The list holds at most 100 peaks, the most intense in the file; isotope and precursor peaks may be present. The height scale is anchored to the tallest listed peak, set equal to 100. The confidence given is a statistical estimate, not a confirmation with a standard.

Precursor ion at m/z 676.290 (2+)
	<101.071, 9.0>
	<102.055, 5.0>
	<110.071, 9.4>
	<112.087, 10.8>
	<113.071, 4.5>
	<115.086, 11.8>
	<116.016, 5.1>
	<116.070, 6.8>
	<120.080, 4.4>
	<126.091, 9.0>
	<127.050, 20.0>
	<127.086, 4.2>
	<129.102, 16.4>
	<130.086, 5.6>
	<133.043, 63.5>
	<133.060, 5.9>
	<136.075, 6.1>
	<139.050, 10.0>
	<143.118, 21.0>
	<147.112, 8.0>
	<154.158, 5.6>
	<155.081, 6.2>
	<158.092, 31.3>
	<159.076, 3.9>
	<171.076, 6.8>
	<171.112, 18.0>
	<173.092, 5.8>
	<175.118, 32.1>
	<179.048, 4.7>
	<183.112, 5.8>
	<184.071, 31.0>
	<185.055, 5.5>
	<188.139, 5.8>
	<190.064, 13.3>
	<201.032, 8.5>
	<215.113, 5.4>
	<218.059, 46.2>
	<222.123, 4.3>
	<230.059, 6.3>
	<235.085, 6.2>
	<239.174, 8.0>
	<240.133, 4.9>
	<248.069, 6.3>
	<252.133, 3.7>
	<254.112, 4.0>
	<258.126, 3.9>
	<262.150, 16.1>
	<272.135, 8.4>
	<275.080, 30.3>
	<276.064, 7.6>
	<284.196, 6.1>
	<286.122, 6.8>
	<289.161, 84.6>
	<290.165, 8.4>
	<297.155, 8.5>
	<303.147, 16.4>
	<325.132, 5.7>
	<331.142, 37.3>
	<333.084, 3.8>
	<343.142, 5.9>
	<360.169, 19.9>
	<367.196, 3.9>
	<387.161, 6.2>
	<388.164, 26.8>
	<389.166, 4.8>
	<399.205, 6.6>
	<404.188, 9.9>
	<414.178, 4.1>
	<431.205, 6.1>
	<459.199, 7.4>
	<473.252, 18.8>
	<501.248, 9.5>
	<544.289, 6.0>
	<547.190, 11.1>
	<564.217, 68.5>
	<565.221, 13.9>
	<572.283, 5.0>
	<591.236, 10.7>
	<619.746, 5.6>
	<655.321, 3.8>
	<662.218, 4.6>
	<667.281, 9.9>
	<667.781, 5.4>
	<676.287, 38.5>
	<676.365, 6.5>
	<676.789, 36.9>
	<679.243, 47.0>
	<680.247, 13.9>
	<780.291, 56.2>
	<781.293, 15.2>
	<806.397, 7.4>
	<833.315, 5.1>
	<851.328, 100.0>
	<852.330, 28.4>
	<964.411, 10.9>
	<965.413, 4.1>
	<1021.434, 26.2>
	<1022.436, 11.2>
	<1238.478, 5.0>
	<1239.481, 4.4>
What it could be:
1) IGC[Carbamidomethyl]GIATN[Deamidated]C[Carbamidomethyl]DGGR (confidence 99%)
PTMs: carbamidomethylation on C3, deamidation on N8 and carbamidomethylation on C9
Theoretical neutral mass: 1350.5656 Da
Intensity explained: 76%
Bonds covered: 11 of 12
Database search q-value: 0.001
Order not shown by the fragments: none
Peak annotations: 851.328 y8 | 289.161 y3 | 564.217 y5 | 133.043 immonium C(cam) | 780.291 y7 | 679.243 y6 | 218.059 int(GC[Carbamidomethyl]) | 676.287 prec²⁺ | 331.142 b3 | 676.789 prec²⁺ iso1 | 175.118 y1 | 158.092 y1-NH3 | 275.080 int(GC[Carbamidomethyl]G) | 852.330 y8 iso1 | 388.164 b4 | 1021.434 y10 | 143.118 a2 | 360.169 a4 | 473.252 a5 | 171.112 b2 | 303.147 a3 | 781.293 y7 iso1 | 680.247 y6 iso1 | 565.221 y5 iso1 | 190.064 int(GC[Carbamidomethyl]-CO) | 1022.436 y10 iso1 | 547.190 y5-NH3 | 964.411 y9 | 112.087 immonium R-NH3 | 591.236 y11²⁺ | 404.188 y4 | 667.281 prec-H2O²⁺ | 501.248 b5 | 272.135 y3-NH3 | 290.165 y3 iso1 | 276.064 int(N[Deamidated]C[Carbamidomethyl]) | 248.069 int(N[Deamidated]C[Carbamidomethyl]-CO) | 155.081 int(AT-H2O) | 387.161 y4-NH3 | 544.289 a6 | 173.092 int(AT) | 619.746 y12²⁺ | 667.781 prec-H2O²⁺ iso1 | 215.113 y2-NH3 | 833.315 y8-H2O | 572.283 b6 | 1238.478 y12 | 389.166 b4 iso1 | 662.218 y6-NH3 | 1239.481 y12 iso1 | 965.413 y9 iso1 | 333.084 int(C[Carbamidomethyl]DG) | 655.321 b7-H2O

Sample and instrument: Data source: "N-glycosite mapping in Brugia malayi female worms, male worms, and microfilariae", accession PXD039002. The sample material stems from Brugia malayi. Sample conditions: material: microfilariae; time: microfilariae; treatment: PNGase F deglycosylation in 18O water; extract: total tryptic peptides (no enrichment). Proteolytic enzyme: trypsin. Setup: Q Exactive, HCD.